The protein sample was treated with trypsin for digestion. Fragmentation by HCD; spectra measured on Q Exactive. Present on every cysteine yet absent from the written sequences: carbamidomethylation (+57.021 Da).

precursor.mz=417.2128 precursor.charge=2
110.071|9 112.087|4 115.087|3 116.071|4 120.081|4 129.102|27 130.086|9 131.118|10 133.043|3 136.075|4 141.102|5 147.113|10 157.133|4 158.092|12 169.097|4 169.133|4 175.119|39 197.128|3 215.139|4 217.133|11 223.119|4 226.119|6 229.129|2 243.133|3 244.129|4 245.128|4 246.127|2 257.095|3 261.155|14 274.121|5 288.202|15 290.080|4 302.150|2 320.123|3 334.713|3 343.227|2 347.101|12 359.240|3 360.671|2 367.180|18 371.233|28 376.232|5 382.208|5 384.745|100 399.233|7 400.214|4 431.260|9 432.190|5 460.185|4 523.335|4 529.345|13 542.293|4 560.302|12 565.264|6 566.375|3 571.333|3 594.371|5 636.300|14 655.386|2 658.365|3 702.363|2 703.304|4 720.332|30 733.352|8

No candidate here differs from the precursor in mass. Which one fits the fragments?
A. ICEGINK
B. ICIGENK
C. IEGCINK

It is A, ICEGINK. Looking at matched b and y ions, we get 8 for A, 6 for B and 6 for C.

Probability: 0.99
What each peak is: 129.102 [y1-H2O]; 130.086 [y1-NH3]; 133.043 [C(cam) immonium]; 147.113 [y1]; 244.129 [y2-NH3]; 246.127 [a2]; 261.155 [y2]; 274.121 [b2]; 360.671 [y6 2+]; 431.260 [y4]; 432.190 [a4]; 460.185 [b4]; 542.293 [y5-H2O]; 560.302 [y5]; 703.304 [y6-NH3]; 720.332 [y6]